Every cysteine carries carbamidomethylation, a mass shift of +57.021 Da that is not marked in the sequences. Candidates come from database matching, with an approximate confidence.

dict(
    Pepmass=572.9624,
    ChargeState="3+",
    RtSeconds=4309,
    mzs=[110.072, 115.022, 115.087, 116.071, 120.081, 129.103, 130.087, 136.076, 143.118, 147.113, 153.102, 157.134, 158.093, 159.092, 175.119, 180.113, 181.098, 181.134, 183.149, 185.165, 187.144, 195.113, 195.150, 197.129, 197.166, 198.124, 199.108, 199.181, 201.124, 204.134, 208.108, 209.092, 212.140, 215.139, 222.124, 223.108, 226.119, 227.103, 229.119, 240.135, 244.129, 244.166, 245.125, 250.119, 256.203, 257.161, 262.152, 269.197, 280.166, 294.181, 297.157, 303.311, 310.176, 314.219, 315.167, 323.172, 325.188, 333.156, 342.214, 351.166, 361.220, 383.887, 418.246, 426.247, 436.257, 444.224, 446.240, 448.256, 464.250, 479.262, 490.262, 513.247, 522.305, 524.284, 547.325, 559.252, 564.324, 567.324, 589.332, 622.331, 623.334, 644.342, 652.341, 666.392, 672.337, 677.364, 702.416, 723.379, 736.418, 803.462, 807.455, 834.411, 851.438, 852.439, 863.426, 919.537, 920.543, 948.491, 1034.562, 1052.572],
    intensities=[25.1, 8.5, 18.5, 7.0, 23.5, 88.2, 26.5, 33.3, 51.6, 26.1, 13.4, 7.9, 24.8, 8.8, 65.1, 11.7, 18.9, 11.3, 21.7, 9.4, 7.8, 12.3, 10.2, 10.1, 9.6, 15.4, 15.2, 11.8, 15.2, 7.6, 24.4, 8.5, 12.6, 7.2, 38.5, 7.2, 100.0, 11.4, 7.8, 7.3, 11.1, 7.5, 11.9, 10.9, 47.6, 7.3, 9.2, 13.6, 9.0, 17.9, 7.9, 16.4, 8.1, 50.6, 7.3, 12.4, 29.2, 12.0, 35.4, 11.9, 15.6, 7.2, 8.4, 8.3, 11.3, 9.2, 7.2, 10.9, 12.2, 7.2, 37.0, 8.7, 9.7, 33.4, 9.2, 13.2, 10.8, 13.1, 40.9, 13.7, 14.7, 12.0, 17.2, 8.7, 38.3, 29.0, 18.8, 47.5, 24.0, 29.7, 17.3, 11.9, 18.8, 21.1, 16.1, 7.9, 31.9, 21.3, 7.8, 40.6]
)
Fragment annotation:
m/z 175.119: y1
m/z 524.284: y4
m/z 652.341: y5
m/z 723.379: y6
m/z 851.438: y7
m/z 948.491: y8
m/z 158.093: b2^2
m/z 444.224: b3
m/z 559.252: b4
m/z 672.337: b5
m/z 257.161: y2-17
m/z 834.411: y7-17
m/z 644.342: a5
m/z 136.076: Imm-Y
m/z 159.092: Imm-W
Peptide: KWEDLPPQAQSYVR, 0.98
Modifications: none
Chemical formula: C78H117N21O23
Monoisotopic mass: 1715.8631 Da
Error: +1.3 ppm
Share of listed intensity explained: 19%
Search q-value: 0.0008
Source protein: Adenylosuccinate synthetase isozyme 1 (Adss1, P28650)
Taxon: Mus musculus
Precursor neutral mass: 1715.865 Da
Residues the ladder does not order: K1-W2, S11-V13

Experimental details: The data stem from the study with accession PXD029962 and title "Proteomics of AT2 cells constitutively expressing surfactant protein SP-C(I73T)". Organism of origin: Mus musculus. The proteins were cleaved with trypsin. MS instrument: Q Exactive HF | fragmentation: HCD.